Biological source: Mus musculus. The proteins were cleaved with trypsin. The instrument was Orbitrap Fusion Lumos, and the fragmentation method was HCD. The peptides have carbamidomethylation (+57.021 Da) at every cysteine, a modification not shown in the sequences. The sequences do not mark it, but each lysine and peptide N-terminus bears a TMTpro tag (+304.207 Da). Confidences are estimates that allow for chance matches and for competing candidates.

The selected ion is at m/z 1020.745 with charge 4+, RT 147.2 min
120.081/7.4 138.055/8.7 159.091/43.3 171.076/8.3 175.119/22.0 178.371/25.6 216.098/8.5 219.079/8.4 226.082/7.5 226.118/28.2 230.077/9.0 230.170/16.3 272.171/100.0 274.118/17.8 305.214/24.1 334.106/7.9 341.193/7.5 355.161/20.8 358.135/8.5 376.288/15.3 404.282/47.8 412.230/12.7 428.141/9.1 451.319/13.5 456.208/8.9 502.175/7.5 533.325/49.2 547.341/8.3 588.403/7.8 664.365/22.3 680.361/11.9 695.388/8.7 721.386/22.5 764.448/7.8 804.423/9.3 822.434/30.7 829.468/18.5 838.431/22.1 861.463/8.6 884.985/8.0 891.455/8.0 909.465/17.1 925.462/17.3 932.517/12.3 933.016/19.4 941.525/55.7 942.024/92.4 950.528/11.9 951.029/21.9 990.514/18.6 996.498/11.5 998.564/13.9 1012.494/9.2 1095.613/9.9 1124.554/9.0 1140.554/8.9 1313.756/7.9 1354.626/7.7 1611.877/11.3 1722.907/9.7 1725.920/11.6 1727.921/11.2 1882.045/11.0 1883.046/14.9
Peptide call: VEMGTSSQNDVDM[Oxidation]SWIPQET[Phospho]LNQINKASPR (fair, 70%); or VEM[Oxidation]GTSSQNDVDMSWIPQETLNQINKAS[Phospho]PR (speculative, 15%)
Neutral mass: 4078.951 Da
Fragment annotation (first sequence): 175.12 = y1, 272.17 = y2, 990.51 = y14^2, 404.28 = b1, 533.33 = b2, 664.37 = b3, 721.39 = b4, 822.43 = b5, 909.47 = b6, 996.50 = b7, 1124.55 = b8, 341.19 = y3-H2O, 412.23 = y4-H2O, 1313.76 = y9-H2O, 764.45 = y11-H3PO4^2, 1882.05 = y14-H3PO4, 941.53 = y14-H3PO4^2, 804.42 = b5-H2O, 891.46 = b6-H2O, 376.29 = a1, 216.10 = internal SQ, 226.12 = internal PQ, 230.08 = internal ND, 274.12 = internal SW, 355.16 = internal PQE, 358.14 = internal QND, 159.09 = immonium W, 305.21 = tag ion, 942.02 = y14-H3PO4^2+i, 1883.05 = y14-H3PO4+i